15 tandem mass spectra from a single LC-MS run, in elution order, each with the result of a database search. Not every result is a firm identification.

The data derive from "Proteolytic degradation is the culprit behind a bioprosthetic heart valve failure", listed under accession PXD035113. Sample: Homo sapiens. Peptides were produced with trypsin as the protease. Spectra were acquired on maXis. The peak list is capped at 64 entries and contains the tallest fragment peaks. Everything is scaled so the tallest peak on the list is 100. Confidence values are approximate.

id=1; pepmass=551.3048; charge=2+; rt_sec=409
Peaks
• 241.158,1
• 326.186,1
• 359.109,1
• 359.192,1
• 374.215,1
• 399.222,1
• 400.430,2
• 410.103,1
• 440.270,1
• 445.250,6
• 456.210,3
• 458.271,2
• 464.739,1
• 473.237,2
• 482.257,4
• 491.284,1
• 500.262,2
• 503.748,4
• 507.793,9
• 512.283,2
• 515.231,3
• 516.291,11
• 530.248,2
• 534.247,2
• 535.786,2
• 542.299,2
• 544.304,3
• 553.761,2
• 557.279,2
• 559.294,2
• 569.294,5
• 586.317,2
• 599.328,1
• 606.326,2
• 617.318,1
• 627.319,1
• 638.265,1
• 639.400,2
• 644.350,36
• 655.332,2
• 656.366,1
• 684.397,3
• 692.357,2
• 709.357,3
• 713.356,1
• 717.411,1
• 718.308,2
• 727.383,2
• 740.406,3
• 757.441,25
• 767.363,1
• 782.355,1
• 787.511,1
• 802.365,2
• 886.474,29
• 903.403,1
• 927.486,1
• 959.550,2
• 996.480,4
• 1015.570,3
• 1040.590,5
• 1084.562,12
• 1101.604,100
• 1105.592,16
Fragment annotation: 374.215 is y3, 445.250 is y4, 507.793 is y9++, 516.291 is y5, 542.299 is precursor-H2O++, 569.294 is b5-NH3, 586.317 is b5, 627.319 is y6-NH3, 644.350 is y6, 740.406 is y7-NH3, 757.441 is y7, 886.474 is y8, 927.486 is b9, 1101.604 is precursor
First choice: SKELQAAQAR [confident, 99%]
Modifications: none
Precursor error: +1.1 ppm
Matched intensity: 65%
Protein match: Apolipoprotein E (APOE, P02649)
Position in protein: 112-121
Order taken from the database: Q8-A9

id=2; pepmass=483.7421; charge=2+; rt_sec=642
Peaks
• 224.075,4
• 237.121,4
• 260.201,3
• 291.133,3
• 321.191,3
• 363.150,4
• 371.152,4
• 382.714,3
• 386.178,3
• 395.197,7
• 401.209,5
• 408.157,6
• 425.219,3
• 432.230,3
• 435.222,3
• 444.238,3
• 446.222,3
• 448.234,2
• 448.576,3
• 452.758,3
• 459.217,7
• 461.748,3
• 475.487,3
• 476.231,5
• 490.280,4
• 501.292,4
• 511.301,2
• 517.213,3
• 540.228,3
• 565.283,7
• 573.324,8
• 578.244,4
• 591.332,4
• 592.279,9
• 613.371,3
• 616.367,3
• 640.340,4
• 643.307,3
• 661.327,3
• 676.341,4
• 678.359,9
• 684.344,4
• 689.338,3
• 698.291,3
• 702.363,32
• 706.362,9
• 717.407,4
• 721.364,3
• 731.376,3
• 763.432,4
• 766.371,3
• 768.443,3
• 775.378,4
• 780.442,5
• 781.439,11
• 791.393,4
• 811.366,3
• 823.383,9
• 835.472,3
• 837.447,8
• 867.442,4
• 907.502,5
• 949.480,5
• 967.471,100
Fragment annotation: 237.121 is a2, 490.280 is y4, 573.324 is y5-H2O, 578.244 is b5, 591.332 is y5, 684.344 is y6-H2O, 702.363 is y6
First choice: TYE[Dehydrated]TTLEK [unlikely, 25%]; alternatively TYET[Dehydrated]TLEK [unlikely, 10%]
Positional isomers that this scan does not fully resolve.

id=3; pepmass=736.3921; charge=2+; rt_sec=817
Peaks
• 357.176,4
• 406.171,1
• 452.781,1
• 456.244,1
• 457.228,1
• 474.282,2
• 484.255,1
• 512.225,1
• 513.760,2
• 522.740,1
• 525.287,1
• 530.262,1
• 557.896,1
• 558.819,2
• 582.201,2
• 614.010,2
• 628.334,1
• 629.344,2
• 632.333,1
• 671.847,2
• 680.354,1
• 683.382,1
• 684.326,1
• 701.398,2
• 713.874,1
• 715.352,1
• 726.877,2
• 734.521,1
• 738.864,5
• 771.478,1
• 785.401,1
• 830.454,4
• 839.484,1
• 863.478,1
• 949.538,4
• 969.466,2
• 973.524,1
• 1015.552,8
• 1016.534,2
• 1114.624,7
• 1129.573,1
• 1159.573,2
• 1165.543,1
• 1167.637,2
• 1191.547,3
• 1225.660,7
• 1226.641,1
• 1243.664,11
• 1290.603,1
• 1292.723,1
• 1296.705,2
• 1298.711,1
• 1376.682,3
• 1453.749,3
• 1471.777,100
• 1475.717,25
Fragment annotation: 457.228 is b4, 683.382 is y6-H2O, 701.398 is y6, 1015.552 is y8, 1114.624 is y9, 1225.660 is y10-H2O, 1226.641 is y10-NH3, 1243.664 is y10, 1471.777 is precursor
First choice: LDEVK[Carbamidomethyl]EQVAEVR [unlikely, 25%]; alternatively LDEVKE[Carbamidomethyl]QVAEVR [unlikely, 15%]
Positional isomers that this scan does not fully resolve.

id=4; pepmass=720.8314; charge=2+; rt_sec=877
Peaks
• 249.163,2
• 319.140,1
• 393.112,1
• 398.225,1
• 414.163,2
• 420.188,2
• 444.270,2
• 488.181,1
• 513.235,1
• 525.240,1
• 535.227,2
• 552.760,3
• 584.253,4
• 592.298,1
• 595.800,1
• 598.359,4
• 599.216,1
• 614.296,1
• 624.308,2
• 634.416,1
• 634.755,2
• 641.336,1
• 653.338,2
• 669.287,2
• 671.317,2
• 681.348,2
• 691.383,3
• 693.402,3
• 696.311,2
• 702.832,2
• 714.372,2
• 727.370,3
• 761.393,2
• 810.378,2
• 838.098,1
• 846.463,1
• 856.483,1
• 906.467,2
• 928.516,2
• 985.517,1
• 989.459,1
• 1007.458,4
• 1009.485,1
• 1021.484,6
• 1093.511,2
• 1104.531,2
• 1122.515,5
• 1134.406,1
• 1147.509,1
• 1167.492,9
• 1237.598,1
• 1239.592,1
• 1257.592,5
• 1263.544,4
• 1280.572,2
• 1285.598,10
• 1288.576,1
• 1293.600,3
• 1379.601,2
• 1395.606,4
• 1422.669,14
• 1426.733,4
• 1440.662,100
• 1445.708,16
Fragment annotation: 319.140 is y2, 420.188 is y3, 535.227 is y4, 552.760 is b9-H2O++, 681.348 is b5, 906.467 is b7, 1021.484 is b8, 1104.531 is b9-H2O, 1122.515 is b9, 1285.598 is b10, 1293.600 is y10, 1440.662 is precursor
First choice: FFTREPQDTYH [likely, 80%]

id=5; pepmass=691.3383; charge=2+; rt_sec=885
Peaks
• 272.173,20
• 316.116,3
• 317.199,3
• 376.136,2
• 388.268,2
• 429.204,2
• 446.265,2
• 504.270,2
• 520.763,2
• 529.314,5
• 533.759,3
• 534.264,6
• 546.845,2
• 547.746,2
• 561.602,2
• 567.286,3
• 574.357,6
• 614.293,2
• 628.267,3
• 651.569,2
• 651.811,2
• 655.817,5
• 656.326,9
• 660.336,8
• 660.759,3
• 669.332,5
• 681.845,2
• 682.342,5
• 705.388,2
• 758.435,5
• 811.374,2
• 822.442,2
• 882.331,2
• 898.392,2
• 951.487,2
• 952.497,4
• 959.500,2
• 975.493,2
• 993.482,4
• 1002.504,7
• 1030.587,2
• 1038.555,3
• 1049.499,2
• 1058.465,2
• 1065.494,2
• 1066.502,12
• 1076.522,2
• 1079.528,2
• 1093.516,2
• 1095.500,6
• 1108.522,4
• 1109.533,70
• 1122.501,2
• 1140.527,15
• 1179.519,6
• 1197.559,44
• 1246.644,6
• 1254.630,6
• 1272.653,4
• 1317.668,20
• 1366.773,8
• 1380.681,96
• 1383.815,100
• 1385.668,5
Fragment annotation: 446.265 is y3, 533.759 is y8++, 574.357 is y4, 655.817 is y10++, 682.342 is precursor-H2O++, 822.442 is y6, 951.487 is y7, 1049.499 is y8-NH3, 1066.502 is y8, 1122.501 is b9, 1179.519 is y9-H2O, 1197.559 is y9, 1246.644 is y10-CH4SO
First choice: ALMDETM[Oxidation]KE[Carbamidomethyl]LK [possible, 60%]; alternatively ALMDETM[Oxidation]K[Carbamidomethyl]ELK [unlikely, 10%]
Positional isomers that this scan does not fully resolve.

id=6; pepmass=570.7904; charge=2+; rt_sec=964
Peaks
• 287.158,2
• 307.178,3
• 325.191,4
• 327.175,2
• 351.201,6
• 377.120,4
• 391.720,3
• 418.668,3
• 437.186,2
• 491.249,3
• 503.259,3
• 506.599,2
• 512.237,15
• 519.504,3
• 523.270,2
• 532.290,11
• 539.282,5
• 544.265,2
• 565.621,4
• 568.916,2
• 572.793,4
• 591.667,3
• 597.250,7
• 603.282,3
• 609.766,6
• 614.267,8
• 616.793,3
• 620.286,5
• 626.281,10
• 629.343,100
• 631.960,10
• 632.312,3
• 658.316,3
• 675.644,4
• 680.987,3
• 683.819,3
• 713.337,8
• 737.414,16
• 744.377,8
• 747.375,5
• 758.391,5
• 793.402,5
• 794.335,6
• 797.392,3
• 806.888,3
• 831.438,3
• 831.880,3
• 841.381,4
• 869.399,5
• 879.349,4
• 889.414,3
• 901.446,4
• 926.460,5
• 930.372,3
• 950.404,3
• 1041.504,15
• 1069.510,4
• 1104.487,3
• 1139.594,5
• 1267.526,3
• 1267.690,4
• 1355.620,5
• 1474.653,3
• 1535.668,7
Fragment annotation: 512.237 is b5, 532.290 is y4, 629.343 is y5, 744.377 is y6, 869.399 is b8, 1041.504 is y9
First choice: VDT[Dehydrated]VDPPYPR [possible, 50%]; alternatively VD[Dehydrated]TVDPPYPR [unlikely, 35%]
Positional isomers that this scan does not fully resolve.
Protein match: Vitronectin (VTN, P04004)
Position in protein: 454-463

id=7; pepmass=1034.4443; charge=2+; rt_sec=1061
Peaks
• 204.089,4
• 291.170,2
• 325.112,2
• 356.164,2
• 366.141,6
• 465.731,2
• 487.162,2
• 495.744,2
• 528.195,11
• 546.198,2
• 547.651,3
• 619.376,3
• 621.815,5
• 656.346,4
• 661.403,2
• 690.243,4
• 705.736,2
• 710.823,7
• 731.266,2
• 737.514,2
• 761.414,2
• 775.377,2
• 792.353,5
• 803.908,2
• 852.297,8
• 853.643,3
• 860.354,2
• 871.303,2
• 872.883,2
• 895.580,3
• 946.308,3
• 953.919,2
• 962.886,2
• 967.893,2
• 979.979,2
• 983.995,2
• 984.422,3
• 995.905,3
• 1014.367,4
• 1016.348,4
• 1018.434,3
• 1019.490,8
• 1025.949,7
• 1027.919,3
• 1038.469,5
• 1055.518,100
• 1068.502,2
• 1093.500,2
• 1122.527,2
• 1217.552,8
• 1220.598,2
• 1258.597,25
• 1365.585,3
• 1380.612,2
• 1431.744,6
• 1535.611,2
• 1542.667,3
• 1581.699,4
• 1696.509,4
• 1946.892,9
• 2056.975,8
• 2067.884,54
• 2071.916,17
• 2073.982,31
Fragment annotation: none made
First choice: unidentified

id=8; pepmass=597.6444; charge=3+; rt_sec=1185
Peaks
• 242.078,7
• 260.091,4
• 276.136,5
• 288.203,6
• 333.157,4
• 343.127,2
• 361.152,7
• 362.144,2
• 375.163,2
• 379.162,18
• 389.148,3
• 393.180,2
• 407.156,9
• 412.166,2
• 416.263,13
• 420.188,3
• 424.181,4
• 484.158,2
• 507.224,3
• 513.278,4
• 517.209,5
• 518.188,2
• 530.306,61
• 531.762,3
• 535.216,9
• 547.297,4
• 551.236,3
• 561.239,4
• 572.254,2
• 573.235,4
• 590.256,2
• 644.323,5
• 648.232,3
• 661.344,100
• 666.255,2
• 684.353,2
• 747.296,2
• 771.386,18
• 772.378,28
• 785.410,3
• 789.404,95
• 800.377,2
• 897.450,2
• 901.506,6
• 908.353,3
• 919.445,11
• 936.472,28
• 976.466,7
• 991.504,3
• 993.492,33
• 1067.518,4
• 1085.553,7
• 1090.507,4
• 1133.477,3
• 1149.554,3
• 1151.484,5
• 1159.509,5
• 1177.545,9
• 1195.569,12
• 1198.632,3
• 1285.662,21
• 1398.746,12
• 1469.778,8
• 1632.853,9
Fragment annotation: 375.163 is b4-H2O, 393.180 is b4, 547.297 is y4, 684.353 is y5, 785.410 is y6, 1067.518 is y9-H2O, 1085.553 is y9, 1198.632 is y10, 1285.662 is y11, 1398.746 is y12, 1469.778 is y13, 1632.853 is y14
First choice: SAYALSLGDKTHPQFR [probable, 90%]
Modifications: none
Precursor error: +0.1 ppm
Matched intensity: 12%
Protein match: Complement C5 (C5, P01031)
Position in protein: 1191-1206
Order taken from the database: S1-A2, G8-K10, P13-R16

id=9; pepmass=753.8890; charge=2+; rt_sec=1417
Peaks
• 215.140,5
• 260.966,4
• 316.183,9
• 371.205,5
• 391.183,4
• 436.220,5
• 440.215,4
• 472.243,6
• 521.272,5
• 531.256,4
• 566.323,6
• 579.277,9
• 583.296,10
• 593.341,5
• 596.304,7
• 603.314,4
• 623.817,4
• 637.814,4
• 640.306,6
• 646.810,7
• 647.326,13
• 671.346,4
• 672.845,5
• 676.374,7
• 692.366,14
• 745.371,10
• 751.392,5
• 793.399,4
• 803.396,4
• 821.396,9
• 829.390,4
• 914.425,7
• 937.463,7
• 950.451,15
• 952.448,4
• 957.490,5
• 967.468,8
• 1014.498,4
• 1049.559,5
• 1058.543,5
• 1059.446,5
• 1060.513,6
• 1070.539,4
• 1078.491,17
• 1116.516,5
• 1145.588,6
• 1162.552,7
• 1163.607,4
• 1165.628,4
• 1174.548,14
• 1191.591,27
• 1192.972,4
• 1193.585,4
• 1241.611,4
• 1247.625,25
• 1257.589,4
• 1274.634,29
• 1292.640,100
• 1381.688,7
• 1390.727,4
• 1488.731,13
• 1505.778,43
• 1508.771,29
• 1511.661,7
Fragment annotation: 215.140 is y2, 316.183 is y3, 472.243 is EQLT internal, 579.277 is b5, 596.304 is b10++, 637.814 is b11-H2O++, 646.810 is b11++, 692.366 is b6, 745.371 is precursor-NH3++, 803.396 is b7-H2O, 821.396 is b7, 950.451 is b8, 1060.513 is b9-H2O, 1078.491 is b9, 1174.548 is b10-NH3, 1191.591 is b10, 1274.634 is b11-H2O, 1292.640 is b11
First choice: AYKSELEEQLTPV [confident, 99%]
Modifications: none
Precursor error: +1.4 ppm
Matched intensity: 47%
Protein match: Apolipoprotein E (APOE, P02649)
Position in protein: 91-103
Order taken from the database: A1-E5, P12-V13

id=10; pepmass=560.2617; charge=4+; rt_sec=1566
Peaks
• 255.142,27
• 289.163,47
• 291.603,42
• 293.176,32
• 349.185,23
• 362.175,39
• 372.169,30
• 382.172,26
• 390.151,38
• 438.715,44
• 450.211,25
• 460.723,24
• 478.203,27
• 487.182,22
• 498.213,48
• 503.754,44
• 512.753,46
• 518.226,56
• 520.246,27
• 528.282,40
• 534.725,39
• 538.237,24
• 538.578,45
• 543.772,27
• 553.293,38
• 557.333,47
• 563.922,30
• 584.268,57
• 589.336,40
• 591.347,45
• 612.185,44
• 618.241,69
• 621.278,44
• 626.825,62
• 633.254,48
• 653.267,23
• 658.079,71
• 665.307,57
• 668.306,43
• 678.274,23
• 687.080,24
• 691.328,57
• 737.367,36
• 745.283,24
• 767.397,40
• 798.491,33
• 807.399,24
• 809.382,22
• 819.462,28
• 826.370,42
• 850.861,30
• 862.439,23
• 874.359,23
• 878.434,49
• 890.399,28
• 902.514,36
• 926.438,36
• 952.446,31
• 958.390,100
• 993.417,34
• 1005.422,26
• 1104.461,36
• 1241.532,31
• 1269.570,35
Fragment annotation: 289.163 is y2, 518.226 is y4, 538.237 is y13+++, 621.278 is y10++, 633.254 is y5, 1005.422 is y8, 1104.461 is y9, 1241.532 is y10
First choice: EIINVGHSFHVNFE[Dehydrated]DNDNR [unlikely, 30%]

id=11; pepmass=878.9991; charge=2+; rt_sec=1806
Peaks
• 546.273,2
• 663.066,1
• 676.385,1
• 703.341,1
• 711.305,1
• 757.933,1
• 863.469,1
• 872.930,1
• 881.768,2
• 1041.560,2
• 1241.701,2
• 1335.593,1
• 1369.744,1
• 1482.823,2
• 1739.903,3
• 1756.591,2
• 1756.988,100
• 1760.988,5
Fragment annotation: 1041.560 is b9, 1241.701 is b11, 1369.744 is b12, 1482.823 is b13, 1756.988 is precursor
First choice: [Carbamidomethyl]-IRIDSLSAQLSQLQK [unlikely, 20%]; alternatively IRID[Carbamidomethyl]SLSAQLSQLQK [unlikely, 5%]
Positional isomers that this scan does not fully resolve.

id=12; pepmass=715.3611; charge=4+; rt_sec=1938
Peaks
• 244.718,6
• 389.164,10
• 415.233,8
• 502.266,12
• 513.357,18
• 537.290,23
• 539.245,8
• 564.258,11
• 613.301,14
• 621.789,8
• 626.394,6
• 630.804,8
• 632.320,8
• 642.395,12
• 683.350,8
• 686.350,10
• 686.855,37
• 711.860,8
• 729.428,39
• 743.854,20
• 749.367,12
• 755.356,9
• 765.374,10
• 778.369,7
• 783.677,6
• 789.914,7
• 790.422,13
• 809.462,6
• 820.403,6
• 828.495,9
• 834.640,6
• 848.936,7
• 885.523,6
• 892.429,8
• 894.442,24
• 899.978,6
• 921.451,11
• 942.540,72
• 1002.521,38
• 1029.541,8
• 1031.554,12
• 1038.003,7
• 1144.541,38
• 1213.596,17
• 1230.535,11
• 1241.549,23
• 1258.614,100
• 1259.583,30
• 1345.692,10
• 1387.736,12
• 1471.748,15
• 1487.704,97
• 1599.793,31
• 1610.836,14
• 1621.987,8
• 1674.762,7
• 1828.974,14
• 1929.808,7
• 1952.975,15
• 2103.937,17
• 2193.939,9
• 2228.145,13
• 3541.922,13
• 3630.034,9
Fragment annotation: 502.266 is b4, 513.357 is y4, 537.290 is y10++, 564.258 is b10-NH3++, 613.301 is b5-NH3, 642.395 is y5, 686.350 is b12++, 729.428 is y6, 743.854 is b13++, 828.495 is y7, 848.936 is y15-H2O++, 885.523 is y8, 942.540 is y9, 1144.541 is b10, 1241.549 is b11-NH3, 1599.793 is b14, 1828.974 is y16
First choice: KLMEQYGT[Dehydrated]PNNIDIWMGGVSEPLKR [likely, 75%]; alternatively KLMEQYGTPNNID[Dehydrated]IWMGGVSEPLKR [unlikely, 5%]
Positional isomers that this scan does not fully resolve.

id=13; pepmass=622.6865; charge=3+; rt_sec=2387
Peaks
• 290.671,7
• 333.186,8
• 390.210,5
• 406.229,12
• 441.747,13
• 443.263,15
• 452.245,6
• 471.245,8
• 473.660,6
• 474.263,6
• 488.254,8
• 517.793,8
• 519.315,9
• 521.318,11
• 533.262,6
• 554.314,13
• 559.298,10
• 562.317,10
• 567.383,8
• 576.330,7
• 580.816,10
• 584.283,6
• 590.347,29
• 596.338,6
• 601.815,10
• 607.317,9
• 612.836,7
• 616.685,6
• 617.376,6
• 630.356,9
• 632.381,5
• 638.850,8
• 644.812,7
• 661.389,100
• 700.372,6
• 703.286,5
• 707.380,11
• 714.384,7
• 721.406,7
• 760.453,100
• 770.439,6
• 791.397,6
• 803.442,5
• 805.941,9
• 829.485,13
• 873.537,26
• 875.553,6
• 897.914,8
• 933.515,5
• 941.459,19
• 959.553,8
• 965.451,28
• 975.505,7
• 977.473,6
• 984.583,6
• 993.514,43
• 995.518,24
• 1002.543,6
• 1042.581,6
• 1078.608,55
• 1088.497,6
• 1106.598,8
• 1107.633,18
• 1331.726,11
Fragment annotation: 333.186 is b3, 390.210 is KGFG internal, 406.229 is y4, 488.254 is b10-H2O++, 519.315 is y5, 590.347 is y6, 616.685 is precursor-H2O+++, 638.850 is b13++, 661.389 is y7, 707.380 is b7, 760.453 is y8, 791.397 is b8-NH3, 873.537 is y9, 975.505 is b10-H2O, 984.583 is y10-NH3, 993.514 is b10, 1106.598 is b11
First choice: FKGFGGLTGQIVAALSTAK [probable, 90%]
Modifications: none
Precursor error: -1.8 ppm
Matched intensity: 45%
Protein match: Proteoglycan 4 (PRG4, Q92954)
Position in protein: 1233-1251
Order taken from the database: F1-G3, F4-L7, T8-Q10, S16-K19

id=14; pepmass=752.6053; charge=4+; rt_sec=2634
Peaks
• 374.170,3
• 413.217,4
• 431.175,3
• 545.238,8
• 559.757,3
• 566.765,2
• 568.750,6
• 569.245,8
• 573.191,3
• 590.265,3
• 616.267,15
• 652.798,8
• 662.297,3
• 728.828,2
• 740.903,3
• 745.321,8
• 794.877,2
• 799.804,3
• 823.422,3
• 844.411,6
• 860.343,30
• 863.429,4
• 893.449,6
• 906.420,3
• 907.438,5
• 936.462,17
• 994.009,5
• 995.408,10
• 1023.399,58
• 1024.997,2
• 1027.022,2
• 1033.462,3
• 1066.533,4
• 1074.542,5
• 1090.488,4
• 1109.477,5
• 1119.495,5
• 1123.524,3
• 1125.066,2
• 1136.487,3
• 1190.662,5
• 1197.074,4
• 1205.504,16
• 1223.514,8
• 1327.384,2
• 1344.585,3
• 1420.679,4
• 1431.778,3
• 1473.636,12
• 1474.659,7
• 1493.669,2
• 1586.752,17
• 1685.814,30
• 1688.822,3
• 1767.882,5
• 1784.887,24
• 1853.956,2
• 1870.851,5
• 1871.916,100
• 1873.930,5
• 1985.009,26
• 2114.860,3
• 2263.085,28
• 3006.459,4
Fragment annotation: none made
First choice: unassigned

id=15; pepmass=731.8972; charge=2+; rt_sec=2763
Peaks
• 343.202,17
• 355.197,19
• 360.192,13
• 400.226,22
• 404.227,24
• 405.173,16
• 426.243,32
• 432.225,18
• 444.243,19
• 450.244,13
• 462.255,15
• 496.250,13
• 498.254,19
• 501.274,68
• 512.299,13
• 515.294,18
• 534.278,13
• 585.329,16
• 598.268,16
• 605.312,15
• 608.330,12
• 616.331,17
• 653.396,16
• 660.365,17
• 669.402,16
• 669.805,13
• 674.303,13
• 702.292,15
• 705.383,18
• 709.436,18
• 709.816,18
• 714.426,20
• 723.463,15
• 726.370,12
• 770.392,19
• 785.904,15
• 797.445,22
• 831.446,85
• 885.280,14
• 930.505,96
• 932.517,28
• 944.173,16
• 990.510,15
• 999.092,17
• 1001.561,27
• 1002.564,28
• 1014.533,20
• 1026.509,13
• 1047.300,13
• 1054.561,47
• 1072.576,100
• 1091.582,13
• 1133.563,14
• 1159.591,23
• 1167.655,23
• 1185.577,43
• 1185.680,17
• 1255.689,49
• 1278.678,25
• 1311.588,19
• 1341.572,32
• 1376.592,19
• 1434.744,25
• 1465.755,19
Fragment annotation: 404.227 is a5, 432.225 is b5, 444.243 is y5-H2O, 462.255 is y5, 831.446 is b9, 930.505 is b10, 1001.561 is b11, 1002.564 is b11 isotope, 1014.533 is y11-NH3, 1054.561 is b12-H2O, 1072.576 is b12, 1167.655 is b13-H2O, 1185.680 is b13, 1255.689 is b14-NH3
First choice: GFGGLTGQIVAALSTA [likely, 70%]